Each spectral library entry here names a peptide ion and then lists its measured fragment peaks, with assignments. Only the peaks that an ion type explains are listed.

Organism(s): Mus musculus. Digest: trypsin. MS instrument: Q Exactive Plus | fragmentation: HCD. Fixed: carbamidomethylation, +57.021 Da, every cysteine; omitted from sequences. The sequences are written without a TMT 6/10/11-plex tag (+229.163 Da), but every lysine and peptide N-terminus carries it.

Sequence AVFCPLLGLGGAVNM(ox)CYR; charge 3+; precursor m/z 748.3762
-----
120.081;16% [immonium F]
133.043;25% [immonium C(cam)]
175.118;24% [y1]
230.169;19% [intact tag]
301.206;17% [b1]
400.274;36% [b2]
547.342;43% [b3]
679.377;16% [a4]
695.290;13% [y5-CH4SO]
707.371;100% [b4]
759.287;11% [y5]
794.358;12% [y6-CH4SO]
889.512;8% [a6]
917.507;29% [b6]
922.416;13% [y8-CH4SO]
979.436;41% [y9-CH4SO]
1043.435;12% [y9]
1087.611;11% [b8]
1149.542;24% [y11-CH4SO]
-----
Confidence in the match: 99%

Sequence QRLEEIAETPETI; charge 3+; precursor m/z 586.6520
-----
102.055;22% [immonium E]
132.101;46% [y1]
199.107;36% [int(TP)]
215.138;21% [y2-H2O]
227.101;51% [int(PE)]
230.169;61% [intact tag]
233.148;47% [y2]
310.138;16% [int(ETP-H2O)]
328.148;17% [int(ETP)]
378.731;14% [b4^2]
443.251;54% [b5^2]
499.793;32% [b6^2]
535.311;45% [b7^2]
599.832;100% [b8^2]
641.350;38% [b9-H2O^2]
650.355;46% [b9^2]
763.403;17% [b11^2]
868.465;12% [b5-NH3]
885.494;11% [b5]
-----
Confidence in the match: 99%